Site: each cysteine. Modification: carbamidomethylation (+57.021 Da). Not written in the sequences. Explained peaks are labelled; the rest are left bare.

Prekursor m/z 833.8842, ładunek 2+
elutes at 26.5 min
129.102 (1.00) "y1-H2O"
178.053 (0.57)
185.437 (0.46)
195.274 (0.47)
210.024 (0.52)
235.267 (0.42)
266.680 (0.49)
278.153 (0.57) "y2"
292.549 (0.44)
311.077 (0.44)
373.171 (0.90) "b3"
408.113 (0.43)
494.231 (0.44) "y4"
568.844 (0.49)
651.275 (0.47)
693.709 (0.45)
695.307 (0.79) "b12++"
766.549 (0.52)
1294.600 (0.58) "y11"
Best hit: KEDALEDTRDSEMK (60%)
Measured neutral mass: 1665.754 Da

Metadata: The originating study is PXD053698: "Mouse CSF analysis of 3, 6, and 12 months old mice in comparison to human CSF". Organisms in this study: Homo sapiens and Mus musculus. The study develops an improved cisterna magna sampling method that yields larger volumes of blood-free cerebrospinal fluid from individual mice. Mouse CSF from wild-type mice at 3, 6 and 12 months, including repeated sampling of the same mice, was profiled by label-free proteomics and compared with human CSF from subjects without neurological disease. Sample conditions: material: cerebrospinal fluid. For digestion, trypsin was used. Run on Q Exactive, fragmented with HCD.